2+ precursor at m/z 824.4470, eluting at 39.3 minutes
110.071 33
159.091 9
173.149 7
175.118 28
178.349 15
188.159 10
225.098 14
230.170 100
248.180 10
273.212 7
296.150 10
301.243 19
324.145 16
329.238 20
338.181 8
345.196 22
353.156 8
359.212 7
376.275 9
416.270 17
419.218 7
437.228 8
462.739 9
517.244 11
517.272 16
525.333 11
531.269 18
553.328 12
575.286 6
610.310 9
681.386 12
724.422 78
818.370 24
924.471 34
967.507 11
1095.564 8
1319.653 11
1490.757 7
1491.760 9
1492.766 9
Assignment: (+229.16)-VSHQAGDHWLIR, very high
Theoretical neutral mass: 1646.8844 Da
Precursor error: -3.0 ppm
Matched intensity: 72%
Source protein: Major vault protein (MVP, Q14764)
Protein positions: 349-360
Measured neutral mass: 1646.879 Da
What each peak is: 110.071 imm. H, 159.091 imm. W, 175.118 y1, 225.098 SH internal, 230.170 cleaved tag, 296.150 HW-CO internal, 301.243 a1, 324.145 HW internal, 329.238 b1, 353.156 SHQ internal, 416.270 b2, 437.228 HWL internal, 462.739 b7 2+, 525.333 a3, 531.269 b8 2+, 553.328 b3, 681.386 b4, 724.422 y5, 924.471 b7, 967.507 y8, 1095.564 y9, 1319.653 y11

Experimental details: Species in the dataset: Homo sapiens and Mus musculus. The sample: material: patient-derived xenograft tumor; clinical group: ER-positive breast cancer; fraction: 04. The proteins underwent trypsin digestion. The instrument in this experiment was LTQ Orbitrap; ions were fragmented by HCD.